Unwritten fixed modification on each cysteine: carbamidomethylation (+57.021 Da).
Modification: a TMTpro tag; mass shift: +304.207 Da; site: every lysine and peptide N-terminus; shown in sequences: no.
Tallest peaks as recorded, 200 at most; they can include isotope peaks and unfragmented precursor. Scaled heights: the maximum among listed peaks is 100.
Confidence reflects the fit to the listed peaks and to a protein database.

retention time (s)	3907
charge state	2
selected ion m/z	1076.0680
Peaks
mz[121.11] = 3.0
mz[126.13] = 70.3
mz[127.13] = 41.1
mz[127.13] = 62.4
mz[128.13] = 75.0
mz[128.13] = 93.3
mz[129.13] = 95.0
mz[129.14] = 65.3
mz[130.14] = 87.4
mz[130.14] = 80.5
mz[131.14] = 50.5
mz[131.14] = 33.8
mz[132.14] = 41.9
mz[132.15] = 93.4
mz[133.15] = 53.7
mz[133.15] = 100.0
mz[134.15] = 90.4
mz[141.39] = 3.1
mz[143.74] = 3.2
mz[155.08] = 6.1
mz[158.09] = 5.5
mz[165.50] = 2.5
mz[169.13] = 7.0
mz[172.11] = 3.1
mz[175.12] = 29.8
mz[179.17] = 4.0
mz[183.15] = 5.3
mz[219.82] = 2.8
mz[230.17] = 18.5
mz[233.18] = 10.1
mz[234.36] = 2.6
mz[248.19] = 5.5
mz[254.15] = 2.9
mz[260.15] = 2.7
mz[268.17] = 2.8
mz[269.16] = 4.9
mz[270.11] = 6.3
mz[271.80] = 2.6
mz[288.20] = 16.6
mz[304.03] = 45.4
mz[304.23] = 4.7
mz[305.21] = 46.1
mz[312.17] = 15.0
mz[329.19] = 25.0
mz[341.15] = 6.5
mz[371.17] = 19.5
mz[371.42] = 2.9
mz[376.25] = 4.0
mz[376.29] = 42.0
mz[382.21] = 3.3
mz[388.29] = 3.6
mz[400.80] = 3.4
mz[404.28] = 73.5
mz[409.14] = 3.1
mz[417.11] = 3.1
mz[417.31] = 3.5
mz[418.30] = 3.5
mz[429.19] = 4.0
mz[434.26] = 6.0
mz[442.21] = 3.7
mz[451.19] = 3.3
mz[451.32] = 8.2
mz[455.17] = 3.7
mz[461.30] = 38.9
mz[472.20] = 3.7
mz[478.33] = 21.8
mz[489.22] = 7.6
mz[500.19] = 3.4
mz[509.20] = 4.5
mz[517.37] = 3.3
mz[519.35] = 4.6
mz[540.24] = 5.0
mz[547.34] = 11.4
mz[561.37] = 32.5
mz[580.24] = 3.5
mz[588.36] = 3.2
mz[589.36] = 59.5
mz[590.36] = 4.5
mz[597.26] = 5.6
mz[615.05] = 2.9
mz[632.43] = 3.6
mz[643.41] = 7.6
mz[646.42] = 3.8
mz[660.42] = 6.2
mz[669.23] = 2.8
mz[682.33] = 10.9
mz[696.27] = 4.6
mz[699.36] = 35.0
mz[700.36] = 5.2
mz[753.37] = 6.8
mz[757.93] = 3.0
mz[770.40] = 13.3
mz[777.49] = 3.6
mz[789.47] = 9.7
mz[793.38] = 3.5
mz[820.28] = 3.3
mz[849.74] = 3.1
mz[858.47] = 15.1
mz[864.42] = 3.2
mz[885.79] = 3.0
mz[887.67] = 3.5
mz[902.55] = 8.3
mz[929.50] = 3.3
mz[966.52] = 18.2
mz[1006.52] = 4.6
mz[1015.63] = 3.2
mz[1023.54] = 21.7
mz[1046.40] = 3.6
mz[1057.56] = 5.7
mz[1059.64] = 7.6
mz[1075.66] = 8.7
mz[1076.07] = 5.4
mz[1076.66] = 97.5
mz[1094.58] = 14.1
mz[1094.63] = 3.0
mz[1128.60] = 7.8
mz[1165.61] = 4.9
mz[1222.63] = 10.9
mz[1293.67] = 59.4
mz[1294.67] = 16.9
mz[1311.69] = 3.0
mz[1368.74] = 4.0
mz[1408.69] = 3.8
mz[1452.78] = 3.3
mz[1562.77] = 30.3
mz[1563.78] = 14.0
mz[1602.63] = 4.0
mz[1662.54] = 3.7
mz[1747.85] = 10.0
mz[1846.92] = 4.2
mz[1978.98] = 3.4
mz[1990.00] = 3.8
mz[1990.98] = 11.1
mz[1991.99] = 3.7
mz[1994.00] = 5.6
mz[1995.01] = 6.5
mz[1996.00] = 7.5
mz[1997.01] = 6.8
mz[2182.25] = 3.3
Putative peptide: VGQPGDAGAAGPVAPLCPGR
Probability: 99%
Calculated monoisotopic mass: 2150.1227 Da; Share of listed intensity explained: 78%; Protein's organism: Rattus norvegicus; Order not fixed by the main ion series: P4-G5, P12-V13, P15-L16, P18-G19
Identified fragments: 175.12 (y1); 329.19 (y3); 489.22 (y4); 699.36 (y6); 770.40 (y7); 966.52 (y9); 1023.54 (y10); 1094.58 (y11); 1165.61 (y12); 1222.63 (y13); 1293.67 (y14); 1408.69 (y15); 1562.77 (y17); 1747.85 (y19); 404.28 (b1); 461.30 (b2); 589.36 (b3); 858.47 (b6); 929.50 (b7); 1057.56 (b9); 1128.60 (b10); 1452.78 (b14); 158.09 (y1-NH3); 312.17 (y3-NH3); 472.20 (y4-NH3); 682.33 (y6-NH3); 753.37 (y7-NH3); 1006.52 (y10-NH3); 376.29 (a1); 561.37 (a3); 1076.07 (precursor++); 155.08 (PG internal); 254.15 (GPV internal); 268.17 (PVA internal); 270.11 (PGD internal); 341.15 (PGDA internal); 371.17 (PLC internal); 442.21 (APLC internal); 305.21 (cleaved tag); 126.13 (reporter ion); 127.13 (reporter ion); 127.13 (reporter ion); 128.13 (reporter ion); 128.13 (reporter ion); 129.13 (reporter ion); 129.14 (reporter ion); 130.14 (reporter ion); 130.14 (reporter ion); 131.14 (reporter ion); 131.14 (reporter ion); 132.14 (reporter ion); 132.15 (reporter ion); 133.15 (reporter ion); 133.15 (reporter ion); 134.15 (reporter ion); 590.36 (b3 isotope); 700.36 (y6 isotope); 1294.67 (y14 isotope); 1563.78 (y17 isotope)

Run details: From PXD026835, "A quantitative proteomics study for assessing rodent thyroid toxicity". The origin of the sample is Rattus norvegicus. The sample: strain: Wistar (RjHan:WI), male; material: liver; fraction: 1. The proteins underwent trypsin digestion. MS2 spectra: HCD, acquired on Q Exactive HF.